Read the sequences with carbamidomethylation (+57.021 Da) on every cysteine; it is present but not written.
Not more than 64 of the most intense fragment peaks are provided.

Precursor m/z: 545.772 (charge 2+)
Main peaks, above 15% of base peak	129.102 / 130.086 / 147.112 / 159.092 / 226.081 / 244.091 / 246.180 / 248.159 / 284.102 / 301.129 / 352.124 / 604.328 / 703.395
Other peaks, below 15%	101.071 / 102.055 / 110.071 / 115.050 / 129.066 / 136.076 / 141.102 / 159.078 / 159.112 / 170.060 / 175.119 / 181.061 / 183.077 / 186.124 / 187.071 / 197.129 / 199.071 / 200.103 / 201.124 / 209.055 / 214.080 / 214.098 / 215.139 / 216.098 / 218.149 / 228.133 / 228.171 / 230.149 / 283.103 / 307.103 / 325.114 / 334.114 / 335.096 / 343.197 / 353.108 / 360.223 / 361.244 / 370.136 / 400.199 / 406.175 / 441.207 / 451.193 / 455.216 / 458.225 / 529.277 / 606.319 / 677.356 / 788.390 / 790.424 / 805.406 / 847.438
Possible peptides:
  ENGSVGGEITK [secure]
Calculated mass: 1089.5302 Da
Share of listed intensity explained: 43%
Bonds covered: 7 of 10
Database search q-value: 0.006
Peak identities:
102.055,a1
129.102,y1-H2O
130.086,y1-NH3
147.112,y1
216.098,a2
226.081,b2-H2O
230.149,y2-H2O
244.091,b2
248.159,y2
283.103,b3-H2O
343.197,y7-H2O++
361.244,y3
370.136,b4-H2O
604.328,y6
703.395,y7
790.424,y8

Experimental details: Cleavage enzyme: trypsin. Spectrometer: Q Exactive. Note that fragments of known charge are reported as if singly charged.